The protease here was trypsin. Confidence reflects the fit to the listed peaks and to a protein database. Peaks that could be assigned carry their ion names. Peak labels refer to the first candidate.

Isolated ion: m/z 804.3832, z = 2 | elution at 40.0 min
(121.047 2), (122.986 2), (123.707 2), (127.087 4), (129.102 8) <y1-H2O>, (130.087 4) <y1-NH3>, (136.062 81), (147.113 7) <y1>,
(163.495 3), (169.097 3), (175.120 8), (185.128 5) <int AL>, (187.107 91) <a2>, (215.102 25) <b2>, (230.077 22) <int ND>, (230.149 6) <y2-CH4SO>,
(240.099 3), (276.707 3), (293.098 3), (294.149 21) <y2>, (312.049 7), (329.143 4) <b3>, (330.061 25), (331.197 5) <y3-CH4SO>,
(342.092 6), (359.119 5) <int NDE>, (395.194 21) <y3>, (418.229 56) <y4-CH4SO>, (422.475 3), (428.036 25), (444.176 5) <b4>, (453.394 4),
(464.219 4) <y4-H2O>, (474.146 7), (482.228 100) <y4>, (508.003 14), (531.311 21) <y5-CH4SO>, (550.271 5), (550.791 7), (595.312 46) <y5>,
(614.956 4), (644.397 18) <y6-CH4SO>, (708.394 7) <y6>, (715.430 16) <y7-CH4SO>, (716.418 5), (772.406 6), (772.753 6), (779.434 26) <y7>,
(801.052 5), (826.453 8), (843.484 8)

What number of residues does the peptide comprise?
14 residues.

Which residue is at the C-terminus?
Lysine [K].

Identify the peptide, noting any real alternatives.
1. DVNDEQQALISTM[Oxidation]K (confident, 99%)

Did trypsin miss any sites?
No site was missed.

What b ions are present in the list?
b2, b3 and b4.

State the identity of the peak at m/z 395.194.
For m/z 395.194, the assignment is y3: the last 3 residues (TMK), charge 1+.